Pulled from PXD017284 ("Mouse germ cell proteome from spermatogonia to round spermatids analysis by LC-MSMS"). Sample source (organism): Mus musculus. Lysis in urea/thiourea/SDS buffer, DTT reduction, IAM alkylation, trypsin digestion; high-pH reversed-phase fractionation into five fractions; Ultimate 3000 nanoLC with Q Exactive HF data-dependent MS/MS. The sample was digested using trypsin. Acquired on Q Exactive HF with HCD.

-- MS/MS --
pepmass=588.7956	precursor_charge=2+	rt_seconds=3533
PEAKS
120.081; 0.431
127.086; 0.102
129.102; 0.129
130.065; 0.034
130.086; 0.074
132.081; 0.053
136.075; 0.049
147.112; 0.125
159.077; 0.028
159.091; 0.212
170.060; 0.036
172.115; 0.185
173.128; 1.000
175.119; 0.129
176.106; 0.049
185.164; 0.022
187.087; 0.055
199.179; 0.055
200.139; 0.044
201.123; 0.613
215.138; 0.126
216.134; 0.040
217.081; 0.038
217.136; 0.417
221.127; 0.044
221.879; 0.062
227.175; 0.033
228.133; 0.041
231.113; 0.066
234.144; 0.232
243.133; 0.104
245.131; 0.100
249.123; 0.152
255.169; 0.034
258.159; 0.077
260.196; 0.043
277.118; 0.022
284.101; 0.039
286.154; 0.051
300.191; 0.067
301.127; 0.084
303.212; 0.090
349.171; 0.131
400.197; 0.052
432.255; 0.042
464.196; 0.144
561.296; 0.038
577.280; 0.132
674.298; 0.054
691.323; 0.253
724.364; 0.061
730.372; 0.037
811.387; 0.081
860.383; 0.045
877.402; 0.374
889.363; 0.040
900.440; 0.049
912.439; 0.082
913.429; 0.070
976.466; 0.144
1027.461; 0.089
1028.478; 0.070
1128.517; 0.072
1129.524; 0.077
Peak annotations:
mz,ion
147.112,y1+ +K
234.144,y2+ +S
349.171,y3+ +D
464.196,y4+ +D
577.280,y5+ +L
691.323,y6+ +N
877.402,y7+ +W
976.466,y8+ +V
201.123,b2+ +SL
300.191,b3+ +V
129.102,y1-H2O+
130.086,y1-NH3+
216.134,y2-H2O+
674.298,y6-NH3+
860.383,y7-NH3+
173.128,a2+
200.139,NL-CO internal
228.133,NL internal
258.159,VW-CO internal
286.154,VW internal
301.127,WN internal
400.197,VWN internal
159.091,imm(W)
Best hit: SLVWNLDDSK
How sure: confident, 99%
Modifications: none; Chemical formula: C52H81N13O18; Theoretical neutral mass: 1175.5823 Da; Error: -4.8 ppm; Intensity explained: 55%; Bonds covered: 8 of 9; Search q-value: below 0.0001; Protein: Cilia- and flagella-associated protein 57 (Cfap57, Q9D180); Location: 516-525; Taxon: Mus musculus; Order not shown by the fragments: S1-L2
Probable co-eluting peptide: MLLEFTDTSYEEKR (3+, m/z 587.95): y1+ 175.119, b2+ 245.131, y2+ 303.212, y3+ 432.255, y4+ 561.296, y5+ 724.364, y6+ 811.387, y7+ 912.439, y8+ 1027.461, y9+ 1128.517